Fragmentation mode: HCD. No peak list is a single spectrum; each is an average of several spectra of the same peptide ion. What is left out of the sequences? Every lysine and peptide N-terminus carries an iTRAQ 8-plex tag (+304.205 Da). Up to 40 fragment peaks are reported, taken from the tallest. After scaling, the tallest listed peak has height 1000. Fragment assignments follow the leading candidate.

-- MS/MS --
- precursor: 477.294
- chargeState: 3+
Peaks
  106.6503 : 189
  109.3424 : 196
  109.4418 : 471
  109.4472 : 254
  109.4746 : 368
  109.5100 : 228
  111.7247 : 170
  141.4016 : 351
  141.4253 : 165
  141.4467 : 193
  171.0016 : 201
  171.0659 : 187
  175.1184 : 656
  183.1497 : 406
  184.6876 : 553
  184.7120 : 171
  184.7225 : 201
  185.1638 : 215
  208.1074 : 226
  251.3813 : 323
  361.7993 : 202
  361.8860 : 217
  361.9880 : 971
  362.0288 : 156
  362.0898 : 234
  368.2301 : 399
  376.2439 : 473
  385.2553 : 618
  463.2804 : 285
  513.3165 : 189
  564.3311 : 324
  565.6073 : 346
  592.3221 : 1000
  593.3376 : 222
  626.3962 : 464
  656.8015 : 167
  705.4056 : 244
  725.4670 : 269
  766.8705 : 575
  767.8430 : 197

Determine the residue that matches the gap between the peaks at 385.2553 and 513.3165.
Subtraction gives 128.0612, which matches the residue mass of glutamine (Q) (128.0586).

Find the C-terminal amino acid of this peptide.
Residue: arginine (R).

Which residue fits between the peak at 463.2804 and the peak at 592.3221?
The residue mass of glutamate (E) is 129.0426, which matches the gap of 129.0417.

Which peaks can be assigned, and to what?
175.1184  y1 +R
385.2553  y3 +PI
513.3165  y4 +Q
626.3962  y5 +L
725.4670  y6 +V
463.2804  b2 +AS
592.3221  b3 +E
705.4056  b4 +I
368.2301  y3-NH3
564.3311  a3

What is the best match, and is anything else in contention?
ASEIVLQPIR
Estimated confidence: near certain

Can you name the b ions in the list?
b2, b3 and b4.

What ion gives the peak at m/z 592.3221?
That's b3 at m/z 592.3221, in other words the first 3 residues (ASE), charge 1+.